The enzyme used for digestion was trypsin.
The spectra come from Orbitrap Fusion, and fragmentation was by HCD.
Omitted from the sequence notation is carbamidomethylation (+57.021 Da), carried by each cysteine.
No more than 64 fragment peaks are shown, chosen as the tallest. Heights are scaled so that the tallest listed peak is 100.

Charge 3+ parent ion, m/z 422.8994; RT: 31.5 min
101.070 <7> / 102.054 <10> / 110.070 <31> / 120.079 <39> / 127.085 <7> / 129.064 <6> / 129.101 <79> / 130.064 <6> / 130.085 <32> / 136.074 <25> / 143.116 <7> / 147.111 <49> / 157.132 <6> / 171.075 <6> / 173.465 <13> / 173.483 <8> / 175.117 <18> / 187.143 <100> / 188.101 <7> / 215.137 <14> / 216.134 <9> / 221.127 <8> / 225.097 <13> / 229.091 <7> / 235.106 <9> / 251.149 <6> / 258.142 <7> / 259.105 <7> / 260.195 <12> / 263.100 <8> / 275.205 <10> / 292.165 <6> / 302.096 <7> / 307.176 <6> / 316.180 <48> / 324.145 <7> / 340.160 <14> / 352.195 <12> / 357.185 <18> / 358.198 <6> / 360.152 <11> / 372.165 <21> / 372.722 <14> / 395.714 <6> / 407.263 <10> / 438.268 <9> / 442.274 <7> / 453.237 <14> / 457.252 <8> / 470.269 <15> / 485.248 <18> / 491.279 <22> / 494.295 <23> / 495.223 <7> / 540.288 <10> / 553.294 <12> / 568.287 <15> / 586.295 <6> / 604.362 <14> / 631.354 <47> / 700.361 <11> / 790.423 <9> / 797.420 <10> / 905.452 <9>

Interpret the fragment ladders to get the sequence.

A precursor at m/z 422.8994 with charge 3+ means a neutral mass of 1265.676 Da.

In the y series, reading runs from the C-terminus and begins at water plus a proton (19.018):
y1 147.111: +128.093 = K
y2 275.205: +128.094 = K
y3 438.268: +163.063 = Y
y4 553.294: +115.026 = D
y5 700.361: +147.067 = F
y6 797.420: +97.059 = P
Taking the last y ion from MH+ leaves 469.26 = a gap, left open

b series (read from the N-terminus; start 1.007, a proton):
b? 357.185: +356.178 = a gap, left open
b? 470.269: +113.084 = L/I

Sequence with mass gaps: [gap 356.178]LPFDYKK. I and L are not distinguished.

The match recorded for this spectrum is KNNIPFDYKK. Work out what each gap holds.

- KNN: calculated 356.181, observed 356.178
Total: 1265.677 Da calculated, 1265.676 Da from the precursor.

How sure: high
What each peak is: y1-H2O at 129.10; y1 at 147.11; F immonium at 120.08; y1-NH3 at 130.09; Y immonium at 136.07; b3 at 357.19; b4 at 470.27; b4-NH3 at 453.24; b3-NH3 at 340.16; y4 at 553.29; y5 at 700.36; int. PFD at 360.15; y6 at 797.42; y2 at 275.21; y3 at 438.27; a4 at 442.27
Likely co-fragmented peptide: NTFDGEISKEK [z=3] - y4 at 491.28; y5 at 604.36; y7 at 790.42; y8 at 905.45